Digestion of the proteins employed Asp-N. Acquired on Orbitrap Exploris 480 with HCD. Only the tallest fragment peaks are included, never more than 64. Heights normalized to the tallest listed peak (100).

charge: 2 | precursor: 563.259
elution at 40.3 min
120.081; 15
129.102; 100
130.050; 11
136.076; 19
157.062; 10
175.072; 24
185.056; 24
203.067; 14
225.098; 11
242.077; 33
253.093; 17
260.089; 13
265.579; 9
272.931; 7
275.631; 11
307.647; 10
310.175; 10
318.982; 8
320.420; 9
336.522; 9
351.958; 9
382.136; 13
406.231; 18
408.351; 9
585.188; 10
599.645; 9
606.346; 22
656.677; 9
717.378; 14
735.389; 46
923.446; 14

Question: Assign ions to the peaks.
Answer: 406.231 = y4 | 606.346 = y6 +SL | 735.389 = y7 +E | 923.446 = y9 +GM | 203.067 = b2 +DS | 260.089 = b3 +G | 129.102 = y1-H2O | 717.378 = y7-H2O | 185.056 = b2-H2O | 242.077 = b3-H2O | 175.072 = a2

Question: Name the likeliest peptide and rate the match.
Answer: {"DSGMESLTASK": "99%"}

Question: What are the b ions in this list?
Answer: b2 and b3.

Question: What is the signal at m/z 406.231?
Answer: Peak at m/z 406.231, assigned y4: the last 4 residues (TASK), charge 1+.

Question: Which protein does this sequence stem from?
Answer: Mitochondrial import receptor subunit TOM22 homolog (LOC113502211, A0A7E5WFJ0), residues 13 to 23.

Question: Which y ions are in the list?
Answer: y4, y6, y7 and y9.